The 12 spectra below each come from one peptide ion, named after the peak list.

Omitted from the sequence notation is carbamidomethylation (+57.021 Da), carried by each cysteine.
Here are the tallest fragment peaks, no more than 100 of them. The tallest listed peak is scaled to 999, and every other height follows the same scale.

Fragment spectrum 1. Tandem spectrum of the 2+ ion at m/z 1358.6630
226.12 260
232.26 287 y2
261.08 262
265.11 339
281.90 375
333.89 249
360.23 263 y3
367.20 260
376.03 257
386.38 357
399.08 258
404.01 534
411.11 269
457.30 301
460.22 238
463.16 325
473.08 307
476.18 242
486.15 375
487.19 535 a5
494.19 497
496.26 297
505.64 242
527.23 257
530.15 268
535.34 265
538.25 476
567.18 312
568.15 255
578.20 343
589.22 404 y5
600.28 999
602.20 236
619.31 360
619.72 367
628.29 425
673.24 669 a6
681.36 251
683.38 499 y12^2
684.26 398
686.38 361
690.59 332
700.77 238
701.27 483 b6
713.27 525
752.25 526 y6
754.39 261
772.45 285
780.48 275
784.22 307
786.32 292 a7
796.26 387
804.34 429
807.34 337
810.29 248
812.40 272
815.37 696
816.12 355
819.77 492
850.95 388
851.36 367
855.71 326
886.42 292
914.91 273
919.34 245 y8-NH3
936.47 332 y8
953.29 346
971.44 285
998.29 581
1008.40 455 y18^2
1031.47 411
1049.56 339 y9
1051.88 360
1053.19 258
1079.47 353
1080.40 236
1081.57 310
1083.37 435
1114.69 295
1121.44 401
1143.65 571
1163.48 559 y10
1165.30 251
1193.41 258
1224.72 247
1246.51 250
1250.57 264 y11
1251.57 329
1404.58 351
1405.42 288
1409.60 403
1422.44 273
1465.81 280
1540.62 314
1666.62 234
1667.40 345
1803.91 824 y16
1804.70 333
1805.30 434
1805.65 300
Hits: {"TPVCGWIVPNNLDSNLAIYDNQGR": "90%"}
Modified residues: only the fixed ones | Theoretical neutral mass: 2715.3075 Da | Bonds covered: 11 of 23

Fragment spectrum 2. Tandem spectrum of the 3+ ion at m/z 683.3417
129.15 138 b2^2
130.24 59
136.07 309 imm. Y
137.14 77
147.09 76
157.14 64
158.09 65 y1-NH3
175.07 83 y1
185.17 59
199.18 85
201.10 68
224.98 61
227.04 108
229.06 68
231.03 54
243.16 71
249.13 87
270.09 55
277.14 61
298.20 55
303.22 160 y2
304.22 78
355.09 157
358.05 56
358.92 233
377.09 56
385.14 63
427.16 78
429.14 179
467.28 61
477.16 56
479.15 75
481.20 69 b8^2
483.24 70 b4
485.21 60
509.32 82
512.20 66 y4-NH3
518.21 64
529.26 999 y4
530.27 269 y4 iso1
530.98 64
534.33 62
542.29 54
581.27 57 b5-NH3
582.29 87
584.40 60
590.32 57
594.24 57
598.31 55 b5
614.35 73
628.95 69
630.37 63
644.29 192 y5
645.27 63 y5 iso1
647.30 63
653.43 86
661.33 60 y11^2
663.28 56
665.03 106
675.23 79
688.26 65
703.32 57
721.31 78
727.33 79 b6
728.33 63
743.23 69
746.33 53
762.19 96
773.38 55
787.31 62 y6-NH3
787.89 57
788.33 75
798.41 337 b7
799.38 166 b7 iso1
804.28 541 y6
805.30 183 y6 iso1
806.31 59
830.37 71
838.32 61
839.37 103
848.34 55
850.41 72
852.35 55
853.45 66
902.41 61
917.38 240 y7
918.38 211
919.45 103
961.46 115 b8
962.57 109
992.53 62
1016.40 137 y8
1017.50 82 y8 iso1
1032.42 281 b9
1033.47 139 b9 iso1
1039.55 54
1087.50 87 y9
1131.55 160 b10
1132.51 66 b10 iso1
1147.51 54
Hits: {"KQLIDEAYAVLCDPEQR": "99%"}
Modified residues: only the fixed ones | Theoretical neutral mass: 2047.0044 Da | Bonds covered: 13 of 16

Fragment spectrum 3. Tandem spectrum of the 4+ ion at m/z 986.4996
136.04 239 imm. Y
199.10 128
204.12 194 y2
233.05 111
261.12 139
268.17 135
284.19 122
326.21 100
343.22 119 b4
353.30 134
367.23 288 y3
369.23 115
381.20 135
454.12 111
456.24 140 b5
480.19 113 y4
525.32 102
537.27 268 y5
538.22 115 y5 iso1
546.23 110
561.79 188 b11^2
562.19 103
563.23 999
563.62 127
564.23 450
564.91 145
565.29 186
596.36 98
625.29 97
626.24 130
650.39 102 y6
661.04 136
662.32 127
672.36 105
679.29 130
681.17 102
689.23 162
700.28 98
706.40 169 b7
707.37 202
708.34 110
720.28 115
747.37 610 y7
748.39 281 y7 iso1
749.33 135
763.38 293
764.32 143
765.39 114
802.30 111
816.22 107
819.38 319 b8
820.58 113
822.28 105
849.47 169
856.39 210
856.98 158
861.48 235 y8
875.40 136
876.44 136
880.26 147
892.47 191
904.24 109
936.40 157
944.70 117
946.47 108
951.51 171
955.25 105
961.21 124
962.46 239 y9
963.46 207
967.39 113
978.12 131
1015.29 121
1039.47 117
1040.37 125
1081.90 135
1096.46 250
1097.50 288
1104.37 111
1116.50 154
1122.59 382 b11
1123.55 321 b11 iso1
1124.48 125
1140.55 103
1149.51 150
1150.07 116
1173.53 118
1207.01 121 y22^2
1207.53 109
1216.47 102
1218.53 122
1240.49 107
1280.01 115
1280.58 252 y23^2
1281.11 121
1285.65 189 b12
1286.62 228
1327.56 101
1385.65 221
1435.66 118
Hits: {"LGATLIHISTDYVFDGSQSRPYTETDLTNPLGIYGK": "99%"}
Modified residues: none | Theoretical neutral mass: 3941.9687 Da | Bonds covered: 16 of 35

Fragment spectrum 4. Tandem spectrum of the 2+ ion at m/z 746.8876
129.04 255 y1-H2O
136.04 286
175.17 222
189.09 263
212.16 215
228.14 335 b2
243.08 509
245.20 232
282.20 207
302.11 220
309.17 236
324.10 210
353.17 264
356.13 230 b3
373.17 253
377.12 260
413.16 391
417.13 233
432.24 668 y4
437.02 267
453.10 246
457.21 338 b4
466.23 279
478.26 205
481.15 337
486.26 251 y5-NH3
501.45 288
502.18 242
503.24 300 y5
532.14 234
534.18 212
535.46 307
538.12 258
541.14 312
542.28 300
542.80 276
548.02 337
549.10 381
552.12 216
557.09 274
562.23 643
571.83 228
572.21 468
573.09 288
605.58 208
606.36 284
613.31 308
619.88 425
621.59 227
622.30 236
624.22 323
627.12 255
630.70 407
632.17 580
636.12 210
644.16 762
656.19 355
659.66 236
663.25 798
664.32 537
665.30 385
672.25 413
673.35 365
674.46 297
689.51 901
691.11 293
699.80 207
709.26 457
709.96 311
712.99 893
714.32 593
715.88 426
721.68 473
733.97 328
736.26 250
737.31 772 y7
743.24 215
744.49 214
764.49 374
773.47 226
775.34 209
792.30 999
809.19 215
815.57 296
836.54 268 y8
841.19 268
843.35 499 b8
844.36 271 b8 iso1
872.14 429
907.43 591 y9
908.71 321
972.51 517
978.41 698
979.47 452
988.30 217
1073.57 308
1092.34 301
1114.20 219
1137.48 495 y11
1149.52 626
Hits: {"LNQTEAVSM(+15.99)ATAIK": "90%"}
Modified residues: oxidation on M9 | Theoretical neutral mass: 1491.7603 Da | Bonds covered: 9 of 13

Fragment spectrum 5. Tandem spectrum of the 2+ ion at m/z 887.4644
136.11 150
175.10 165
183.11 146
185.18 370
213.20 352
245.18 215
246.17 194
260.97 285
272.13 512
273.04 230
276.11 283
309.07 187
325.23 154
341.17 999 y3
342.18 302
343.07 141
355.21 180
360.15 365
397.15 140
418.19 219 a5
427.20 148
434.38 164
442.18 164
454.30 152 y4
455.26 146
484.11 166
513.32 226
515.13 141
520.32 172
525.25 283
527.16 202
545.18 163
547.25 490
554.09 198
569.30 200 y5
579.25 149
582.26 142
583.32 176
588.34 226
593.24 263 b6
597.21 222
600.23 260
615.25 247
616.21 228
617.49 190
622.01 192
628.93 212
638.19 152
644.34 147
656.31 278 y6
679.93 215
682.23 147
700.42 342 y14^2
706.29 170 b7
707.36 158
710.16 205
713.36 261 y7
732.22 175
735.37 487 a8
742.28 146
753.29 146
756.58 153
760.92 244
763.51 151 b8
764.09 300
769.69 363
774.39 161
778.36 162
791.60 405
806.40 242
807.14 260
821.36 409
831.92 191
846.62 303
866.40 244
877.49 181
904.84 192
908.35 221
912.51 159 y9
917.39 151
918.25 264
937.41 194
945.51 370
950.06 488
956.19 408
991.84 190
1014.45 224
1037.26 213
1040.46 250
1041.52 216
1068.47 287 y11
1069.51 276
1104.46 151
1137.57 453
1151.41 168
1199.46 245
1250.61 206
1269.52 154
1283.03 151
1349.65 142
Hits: {"LGM(+15.99)GAFLGVAQGSDLPPK": "90%"}
Modified residues: oxidation on M3 | Theoretical neutral mass: 1772.9131 Da | Bonds covered: 10 of 17

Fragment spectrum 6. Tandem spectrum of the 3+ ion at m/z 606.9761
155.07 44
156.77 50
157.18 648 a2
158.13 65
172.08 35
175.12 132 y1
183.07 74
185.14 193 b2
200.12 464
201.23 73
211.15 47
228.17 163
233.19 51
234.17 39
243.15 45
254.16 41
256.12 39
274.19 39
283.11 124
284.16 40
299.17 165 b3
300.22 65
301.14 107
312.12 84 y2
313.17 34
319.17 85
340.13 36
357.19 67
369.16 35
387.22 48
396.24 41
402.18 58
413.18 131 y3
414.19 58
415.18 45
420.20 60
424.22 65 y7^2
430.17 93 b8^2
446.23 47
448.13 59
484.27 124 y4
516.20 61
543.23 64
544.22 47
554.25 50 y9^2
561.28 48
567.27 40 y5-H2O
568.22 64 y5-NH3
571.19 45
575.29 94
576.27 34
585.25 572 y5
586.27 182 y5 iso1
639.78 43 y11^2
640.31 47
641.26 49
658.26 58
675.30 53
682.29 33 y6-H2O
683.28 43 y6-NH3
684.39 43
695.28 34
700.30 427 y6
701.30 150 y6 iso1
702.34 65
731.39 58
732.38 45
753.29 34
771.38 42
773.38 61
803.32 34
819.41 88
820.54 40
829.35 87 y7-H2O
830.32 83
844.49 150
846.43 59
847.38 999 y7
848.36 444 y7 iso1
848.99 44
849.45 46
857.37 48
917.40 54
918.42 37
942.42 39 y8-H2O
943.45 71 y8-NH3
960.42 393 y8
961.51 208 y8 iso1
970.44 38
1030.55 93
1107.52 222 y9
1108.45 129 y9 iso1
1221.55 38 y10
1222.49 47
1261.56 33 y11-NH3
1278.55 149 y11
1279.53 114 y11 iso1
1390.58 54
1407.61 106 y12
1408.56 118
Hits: {"AINIEGNFLFDTATHR": "99%"}
Modified residues: none | Theoretical neutral mass: 1817.9060 Da | Bonds covered: 14 of 15

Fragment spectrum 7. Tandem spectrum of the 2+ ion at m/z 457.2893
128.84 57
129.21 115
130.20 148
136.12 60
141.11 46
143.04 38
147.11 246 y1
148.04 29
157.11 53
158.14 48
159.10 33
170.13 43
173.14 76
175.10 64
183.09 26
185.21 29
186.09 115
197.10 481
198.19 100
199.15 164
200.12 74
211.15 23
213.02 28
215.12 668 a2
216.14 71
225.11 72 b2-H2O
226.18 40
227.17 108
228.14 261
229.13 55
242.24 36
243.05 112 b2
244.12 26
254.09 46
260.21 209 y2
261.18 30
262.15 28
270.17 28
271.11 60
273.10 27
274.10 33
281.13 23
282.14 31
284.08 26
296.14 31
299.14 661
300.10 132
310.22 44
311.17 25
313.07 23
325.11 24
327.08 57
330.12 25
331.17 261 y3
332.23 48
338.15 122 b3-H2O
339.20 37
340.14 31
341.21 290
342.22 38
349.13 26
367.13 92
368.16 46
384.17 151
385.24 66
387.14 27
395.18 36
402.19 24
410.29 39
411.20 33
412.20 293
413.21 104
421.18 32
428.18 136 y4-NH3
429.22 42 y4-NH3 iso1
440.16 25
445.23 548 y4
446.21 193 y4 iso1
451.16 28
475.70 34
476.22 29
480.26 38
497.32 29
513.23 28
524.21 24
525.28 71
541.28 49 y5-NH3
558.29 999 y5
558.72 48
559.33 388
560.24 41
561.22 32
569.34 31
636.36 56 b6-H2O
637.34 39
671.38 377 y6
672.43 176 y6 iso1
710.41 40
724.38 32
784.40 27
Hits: {"ELILNAIK": "99%"}
Modified residues: none | Theoretical neutral mass: 912.5644 Da | Bonds covered: 6 of 7

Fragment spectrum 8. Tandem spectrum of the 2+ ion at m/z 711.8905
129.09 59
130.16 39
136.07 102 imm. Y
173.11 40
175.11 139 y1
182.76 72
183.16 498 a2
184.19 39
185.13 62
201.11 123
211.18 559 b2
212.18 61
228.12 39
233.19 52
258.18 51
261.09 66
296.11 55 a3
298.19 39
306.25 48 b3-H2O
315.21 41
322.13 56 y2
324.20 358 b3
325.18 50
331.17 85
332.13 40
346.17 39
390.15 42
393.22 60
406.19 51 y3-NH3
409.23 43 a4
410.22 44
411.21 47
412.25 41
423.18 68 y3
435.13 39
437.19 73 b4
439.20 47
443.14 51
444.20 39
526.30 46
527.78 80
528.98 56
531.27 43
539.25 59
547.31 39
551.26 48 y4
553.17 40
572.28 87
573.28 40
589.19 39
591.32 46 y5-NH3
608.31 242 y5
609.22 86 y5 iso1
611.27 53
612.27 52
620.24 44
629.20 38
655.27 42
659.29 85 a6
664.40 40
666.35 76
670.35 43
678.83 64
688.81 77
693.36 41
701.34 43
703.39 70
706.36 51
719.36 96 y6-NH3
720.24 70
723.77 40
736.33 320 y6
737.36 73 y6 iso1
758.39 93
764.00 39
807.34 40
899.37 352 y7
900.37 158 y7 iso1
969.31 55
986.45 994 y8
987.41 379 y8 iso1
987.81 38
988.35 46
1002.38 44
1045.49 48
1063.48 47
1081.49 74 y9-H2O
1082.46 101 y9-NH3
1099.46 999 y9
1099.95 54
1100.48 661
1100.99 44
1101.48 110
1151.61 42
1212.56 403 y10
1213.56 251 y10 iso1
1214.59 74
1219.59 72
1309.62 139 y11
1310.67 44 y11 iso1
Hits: {"IPILSYQGQTFR": "99%"}
Modified residues: none | Theoretical neutral mass: 1421.7667 Da | Bonds covered: 11 of 11

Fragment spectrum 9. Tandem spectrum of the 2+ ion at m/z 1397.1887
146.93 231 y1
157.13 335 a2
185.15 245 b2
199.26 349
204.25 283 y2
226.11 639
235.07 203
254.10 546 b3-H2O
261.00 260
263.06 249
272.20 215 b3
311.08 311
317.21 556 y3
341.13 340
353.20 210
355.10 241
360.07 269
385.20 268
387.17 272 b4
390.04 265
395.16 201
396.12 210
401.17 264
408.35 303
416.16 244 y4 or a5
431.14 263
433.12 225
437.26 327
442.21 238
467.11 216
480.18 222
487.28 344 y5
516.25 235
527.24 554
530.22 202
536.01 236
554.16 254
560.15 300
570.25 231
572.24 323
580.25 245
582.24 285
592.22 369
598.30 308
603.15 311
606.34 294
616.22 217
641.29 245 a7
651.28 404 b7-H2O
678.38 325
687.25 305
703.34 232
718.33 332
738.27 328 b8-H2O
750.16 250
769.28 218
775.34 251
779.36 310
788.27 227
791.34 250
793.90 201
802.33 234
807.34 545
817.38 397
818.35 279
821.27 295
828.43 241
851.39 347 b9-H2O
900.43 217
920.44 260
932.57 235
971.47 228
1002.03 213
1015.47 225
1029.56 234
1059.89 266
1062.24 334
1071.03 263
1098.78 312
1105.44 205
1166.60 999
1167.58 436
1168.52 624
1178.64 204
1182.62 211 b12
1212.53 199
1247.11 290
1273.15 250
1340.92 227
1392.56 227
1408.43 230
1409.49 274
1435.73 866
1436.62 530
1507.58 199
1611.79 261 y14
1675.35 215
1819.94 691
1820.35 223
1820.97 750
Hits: {"ALSDGPQSLTPDKFDTLMEEMAVIGK": "90%"}
Modified residues: none | Theoretical neutral mass: 2792.3612 Da | Bonds covered: 8 of 25

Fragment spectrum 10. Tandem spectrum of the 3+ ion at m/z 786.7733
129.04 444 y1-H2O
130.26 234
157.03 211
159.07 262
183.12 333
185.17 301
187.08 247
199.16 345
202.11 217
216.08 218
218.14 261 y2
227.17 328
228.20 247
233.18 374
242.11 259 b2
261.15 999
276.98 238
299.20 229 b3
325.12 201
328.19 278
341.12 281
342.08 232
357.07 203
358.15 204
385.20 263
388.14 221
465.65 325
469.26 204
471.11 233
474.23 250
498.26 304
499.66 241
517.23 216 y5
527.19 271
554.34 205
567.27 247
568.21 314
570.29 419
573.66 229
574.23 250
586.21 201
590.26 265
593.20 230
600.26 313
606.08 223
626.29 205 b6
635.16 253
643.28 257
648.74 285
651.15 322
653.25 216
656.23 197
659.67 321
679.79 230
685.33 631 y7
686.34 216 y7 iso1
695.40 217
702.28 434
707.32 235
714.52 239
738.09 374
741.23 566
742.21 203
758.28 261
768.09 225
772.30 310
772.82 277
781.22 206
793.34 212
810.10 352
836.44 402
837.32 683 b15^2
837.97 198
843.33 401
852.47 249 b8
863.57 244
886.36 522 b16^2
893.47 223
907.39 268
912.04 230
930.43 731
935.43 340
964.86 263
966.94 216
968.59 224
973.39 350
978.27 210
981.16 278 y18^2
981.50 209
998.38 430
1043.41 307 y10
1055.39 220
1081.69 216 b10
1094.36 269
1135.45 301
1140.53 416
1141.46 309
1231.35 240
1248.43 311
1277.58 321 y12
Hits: {"KLGVDLIIQTPHQDDPAVSIAK": "99%"}
Modified residues: none | Theoretical neutral mass: 2357.2955 Da | Bonds covered: 11 of 21

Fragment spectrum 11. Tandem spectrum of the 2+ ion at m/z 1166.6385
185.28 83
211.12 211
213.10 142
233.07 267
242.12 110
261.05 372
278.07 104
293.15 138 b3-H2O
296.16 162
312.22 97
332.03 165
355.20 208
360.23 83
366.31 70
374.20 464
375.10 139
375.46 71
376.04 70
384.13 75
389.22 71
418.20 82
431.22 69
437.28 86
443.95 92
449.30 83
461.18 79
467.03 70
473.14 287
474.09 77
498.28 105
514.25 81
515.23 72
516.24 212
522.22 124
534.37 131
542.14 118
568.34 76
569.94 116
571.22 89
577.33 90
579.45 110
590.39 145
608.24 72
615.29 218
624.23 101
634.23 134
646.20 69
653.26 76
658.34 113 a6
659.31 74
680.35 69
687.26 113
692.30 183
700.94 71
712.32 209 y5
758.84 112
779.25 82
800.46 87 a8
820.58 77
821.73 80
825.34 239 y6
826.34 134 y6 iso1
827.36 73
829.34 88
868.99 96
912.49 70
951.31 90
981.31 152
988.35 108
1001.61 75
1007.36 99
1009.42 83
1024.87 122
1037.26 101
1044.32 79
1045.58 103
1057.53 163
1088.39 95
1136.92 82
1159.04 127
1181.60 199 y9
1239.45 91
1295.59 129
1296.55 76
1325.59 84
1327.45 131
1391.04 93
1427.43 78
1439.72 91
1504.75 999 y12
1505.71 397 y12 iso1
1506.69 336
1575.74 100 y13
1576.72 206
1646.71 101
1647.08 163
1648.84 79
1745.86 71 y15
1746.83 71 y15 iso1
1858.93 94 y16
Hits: {"NVPYLVAAPLLIQDIYSWTR": "90%"}
Modified residues: none | Theoretical neutral mass: 2331.2627 Da | Bonds covered: 7 of 19

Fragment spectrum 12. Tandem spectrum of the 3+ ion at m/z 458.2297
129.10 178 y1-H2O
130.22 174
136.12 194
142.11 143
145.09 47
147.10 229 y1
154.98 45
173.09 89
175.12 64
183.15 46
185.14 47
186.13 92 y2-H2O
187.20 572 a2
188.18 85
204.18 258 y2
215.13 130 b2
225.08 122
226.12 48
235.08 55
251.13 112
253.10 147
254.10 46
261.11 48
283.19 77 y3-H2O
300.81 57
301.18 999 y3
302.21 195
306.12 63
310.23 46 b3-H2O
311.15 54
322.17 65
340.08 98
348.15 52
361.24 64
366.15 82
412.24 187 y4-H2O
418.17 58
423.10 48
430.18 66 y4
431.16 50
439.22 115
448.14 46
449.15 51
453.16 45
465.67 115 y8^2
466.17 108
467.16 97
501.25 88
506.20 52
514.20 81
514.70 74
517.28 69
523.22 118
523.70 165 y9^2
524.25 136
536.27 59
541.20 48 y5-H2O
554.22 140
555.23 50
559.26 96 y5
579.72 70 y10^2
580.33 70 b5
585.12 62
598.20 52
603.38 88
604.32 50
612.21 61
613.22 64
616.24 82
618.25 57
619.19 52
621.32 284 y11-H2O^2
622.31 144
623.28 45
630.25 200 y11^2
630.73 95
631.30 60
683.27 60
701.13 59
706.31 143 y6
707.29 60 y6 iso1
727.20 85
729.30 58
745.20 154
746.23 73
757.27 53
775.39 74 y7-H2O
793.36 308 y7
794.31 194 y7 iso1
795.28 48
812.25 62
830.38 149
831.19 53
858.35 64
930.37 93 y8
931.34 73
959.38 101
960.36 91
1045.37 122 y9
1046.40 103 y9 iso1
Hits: {"ITIDHSFEEPGK": "99%"}
Modified residues: none | Theoretical neutral mass: 1371.6670 Da | Bonds covered: 11 of 11

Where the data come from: The sample material stems from Trichodesmium erythraeum IMS101. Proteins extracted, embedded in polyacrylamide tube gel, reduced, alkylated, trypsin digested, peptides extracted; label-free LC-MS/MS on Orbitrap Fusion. Protein digestion was performed with trypsin. The instrument in this experiment was Orbitrap Fusion. Fragment tolerance: 0.5 m/z.